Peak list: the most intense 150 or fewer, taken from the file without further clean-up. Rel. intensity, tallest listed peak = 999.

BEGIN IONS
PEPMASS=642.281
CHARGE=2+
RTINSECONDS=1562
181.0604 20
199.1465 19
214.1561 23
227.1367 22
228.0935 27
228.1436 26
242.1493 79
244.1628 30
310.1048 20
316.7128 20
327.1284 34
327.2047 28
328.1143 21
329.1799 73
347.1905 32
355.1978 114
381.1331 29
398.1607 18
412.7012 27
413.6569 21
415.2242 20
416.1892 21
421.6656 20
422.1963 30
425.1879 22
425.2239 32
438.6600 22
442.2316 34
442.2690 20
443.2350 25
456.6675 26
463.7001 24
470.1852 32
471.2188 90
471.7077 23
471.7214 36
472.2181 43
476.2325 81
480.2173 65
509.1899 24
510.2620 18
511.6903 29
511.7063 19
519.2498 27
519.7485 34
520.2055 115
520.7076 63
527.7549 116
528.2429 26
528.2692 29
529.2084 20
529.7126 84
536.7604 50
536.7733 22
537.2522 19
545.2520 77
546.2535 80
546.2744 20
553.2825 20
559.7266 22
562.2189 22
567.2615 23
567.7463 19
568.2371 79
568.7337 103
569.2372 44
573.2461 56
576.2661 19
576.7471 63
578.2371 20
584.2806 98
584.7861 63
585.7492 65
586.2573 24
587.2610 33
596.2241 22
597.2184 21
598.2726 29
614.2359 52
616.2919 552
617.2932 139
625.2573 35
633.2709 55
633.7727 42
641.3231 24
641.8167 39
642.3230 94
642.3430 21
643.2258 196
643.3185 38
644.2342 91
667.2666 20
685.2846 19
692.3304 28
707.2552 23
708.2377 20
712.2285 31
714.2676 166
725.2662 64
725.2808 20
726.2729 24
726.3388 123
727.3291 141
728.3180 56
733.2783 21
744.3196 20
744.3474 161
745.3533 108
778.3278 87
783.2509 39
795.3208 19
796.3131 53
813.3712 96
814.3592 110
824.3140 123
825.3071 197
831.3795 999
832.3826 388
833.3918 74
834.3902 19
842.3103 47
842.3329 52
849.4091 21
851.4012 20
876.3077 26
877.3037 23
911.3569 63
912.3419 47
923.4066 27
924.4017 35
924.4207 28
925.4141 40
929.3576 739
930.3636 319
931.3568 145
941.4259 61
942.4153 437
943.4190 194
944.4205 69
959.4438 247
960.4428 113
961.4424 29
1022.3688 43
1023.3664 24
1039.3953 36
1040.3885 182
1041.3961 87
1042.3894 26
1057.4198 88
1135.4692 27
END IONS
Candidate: (ac)-ALQSQAS(ph)EEAK (almost certain, 99%)
Formula: C49H83N14O24P; Calculated monoisotopic mass: 1282.5442 Da; Intensity explained: 55%; Cleavages seen: 7 of 10; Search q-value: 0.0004; Source protein: Monocarboxylate transporter 8 (SLC16A2, P36021); Protein positions: 2-12; Taxon: Homo sapiens; Precursor neutral mass: 1282.547 Da
Peak annotations:
mz,ion
199.15,a2
214.16,int. LQ-CO
227.14,b2
242.15,int. LQ
327.20,a3
329.18,y3-H2O
347.19,y3
355.20,b3
416.19,y8-H3PO4++
421.67,y7++
442.23,b4
456.67,y8-NH3++
476.23,y4
480.22,y9-H3PO4++
520.21,y9-H2O++
520.71,y9-H2O++ isotope
529.21,y9++
536.77,y10-H3PO4++
545.25,y5-H3PO4
576.75,y10-H2O++
585.75,y10++
616.29,y6-H3PO4
617.29,y6-H3PO4 isotope
633.27,precursor-H2O++
633.77,precursor-H2O++ isotope
714.27,y6
744.35,y7-H3PO4
745.35,y7-H3PO4 isotope
824.31,y7-H2O
825.31,y7-NH3
831.38,y8-H3PO4
832.38,y8-H3PO4 isotope
833.39,y8-H3PO4 2nd isotope
834.39,y8-H3PO4 3rd isotope
842.33,y7
911.36,y8-H2O
912.34,y8-NH3
929.36,y8
930.36,y8 isotope
959.44,y9-H3PO4
960.44,y9-H3PO4 isotope
961.44,y9-H3PO4 2nd isotope
1039.40,y9-H2O
1040.39,y9-NH3
1041.40,y9-NH3 isotope
1057.42,y9

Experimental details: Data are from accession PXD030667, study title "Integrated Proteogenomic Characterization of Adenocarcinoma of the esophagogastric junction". The sample analysed here came from Homo sapiens. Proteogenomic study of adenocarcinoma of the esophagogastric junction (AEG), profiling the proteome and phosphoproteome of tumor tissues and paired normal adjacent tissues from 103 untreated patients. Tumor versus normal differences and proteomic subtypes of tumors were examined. Digestion: trypsin. Instrument for these spectra: autoflex.